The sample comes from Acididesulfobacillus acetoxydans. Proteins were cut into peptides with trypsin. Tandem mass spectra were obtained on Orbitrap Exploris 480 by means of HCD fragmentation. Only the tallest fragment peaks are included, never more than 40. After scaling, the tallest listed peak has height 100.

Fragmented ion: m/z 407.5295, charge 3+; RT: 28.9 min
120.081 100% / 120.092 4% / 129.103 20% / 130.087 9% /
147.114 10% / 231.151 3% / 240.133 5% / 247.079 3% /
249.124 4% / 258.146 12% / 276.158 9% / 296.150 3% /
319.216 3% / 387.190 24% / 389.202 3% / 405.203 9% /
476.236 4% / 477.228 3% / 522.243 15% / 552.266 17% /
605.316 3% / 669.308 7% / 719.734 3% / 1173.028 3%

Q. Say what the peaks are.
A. 120.081 = immonium F | 129.103 = y1-H2O+ | 130.087 = y1-NH3+ | 147.114 = y1+ | 247.079 = internal MD | 258.146 = y2-H2O+ | 276.158 = y2+ | 387.190 = y3-H2O+ | 389.202 = b3-H2O+ | 405.203 = y3+ | 522.243 = b4+ | 552.266 = y4+ | 669.308 = b5+

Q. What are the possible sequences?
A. KFMDFFEEK [very strong]

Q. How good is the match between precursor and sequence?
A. Expected m/z 407.5267; deviation +6.8 ppm.

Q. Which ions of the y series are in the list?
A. y1, y2, y3 and y4.

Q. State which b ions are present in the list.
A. b4 and b5.

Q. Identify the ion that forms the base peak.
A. At m/z 120.081 the ion is immonium F, which denotes the immonium ion of phenylalanine.